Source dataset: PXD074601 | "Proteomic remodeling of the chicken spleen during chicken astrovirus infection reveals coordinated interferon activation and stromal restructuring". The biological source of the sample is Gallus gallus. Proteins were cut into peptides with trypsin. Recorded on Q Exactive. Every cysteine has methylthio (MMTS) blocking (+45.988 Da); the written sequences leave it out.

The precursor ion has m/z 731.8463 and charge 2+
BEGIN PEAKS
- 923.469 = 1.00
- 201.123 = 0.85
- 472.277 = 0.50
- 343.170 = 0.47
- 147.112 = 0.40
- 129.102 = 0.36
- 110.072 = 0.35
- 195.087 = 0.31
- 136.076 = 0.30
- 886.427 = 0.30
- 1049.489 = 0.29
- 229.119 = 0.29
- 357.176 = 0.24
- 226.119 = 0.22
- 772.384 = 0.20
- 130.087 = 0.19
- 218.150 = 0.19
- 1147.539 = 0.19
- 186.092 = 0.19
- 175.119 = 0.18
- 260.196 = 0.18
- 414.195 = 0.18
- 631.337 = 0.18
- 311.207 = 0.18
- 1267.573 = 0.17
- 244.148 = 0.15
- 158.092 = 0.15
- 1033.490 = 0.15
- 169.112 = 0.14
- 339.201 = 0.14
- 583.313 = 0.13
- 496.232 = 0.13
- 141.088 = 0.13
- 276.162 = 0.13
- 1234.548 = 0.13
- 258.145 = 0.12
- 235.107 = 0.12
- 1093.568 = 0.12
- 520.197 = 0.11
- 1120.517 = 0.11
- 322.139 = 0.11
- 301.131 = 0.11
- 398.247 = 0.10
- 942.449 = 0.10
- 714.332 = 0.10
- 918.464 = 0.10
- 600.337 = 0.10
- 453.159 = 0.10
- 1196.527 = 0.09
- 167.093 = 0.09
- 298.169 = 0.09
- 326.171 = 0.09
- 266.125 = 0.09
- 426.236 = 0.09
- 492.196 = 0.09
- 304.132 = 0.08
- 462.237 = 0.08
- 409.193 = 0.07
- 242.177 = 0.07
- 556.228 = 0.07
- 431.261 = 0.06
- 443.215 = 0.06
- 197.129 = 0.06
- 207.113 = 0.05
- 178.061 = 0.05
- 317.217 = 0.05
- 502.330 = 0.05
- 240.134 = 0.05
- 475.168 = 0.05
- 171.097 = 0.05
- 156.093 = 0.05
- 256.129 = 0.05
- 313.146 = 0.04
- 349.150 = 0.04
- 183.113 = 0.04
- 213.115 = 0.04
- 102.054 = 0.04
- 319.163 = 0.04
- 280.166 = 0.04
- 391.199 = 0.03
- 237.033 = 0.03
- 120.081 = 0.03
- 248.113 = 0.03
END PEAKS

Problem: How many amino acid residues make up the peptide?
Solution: The peptide is 13 residues long.

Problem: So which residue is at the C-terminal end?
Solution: Lysine [K].

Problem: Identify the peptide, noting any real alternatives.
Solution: DINAYNGDQPVEK
How sure: 99%

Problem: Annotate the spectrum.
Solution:
- a2, 201.123
- y4, 472.277
- y1, 147.112
- y1-H2O, 129.102
- imm Y, 136.076
- y8, 886.427
- y9, 1049.489
- b2, 229.119
- y7, 772.384
- y1-NH3, 130.087
- b4, 414.195
- y5-NH3, 583.313
- y2-H2O, 258.145
- y10, 1120.517
- y5, 600.337
- internal PVE, 326.171
- internal INAY, 462.237
- internal NAY, 349.150
- imm E, 102.054

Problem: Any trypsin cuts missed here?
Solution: No missed sites.

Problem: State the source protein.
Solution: Peroxiredoxin-6 (PRDX6, Q5ZJF4), residues 84 to 96.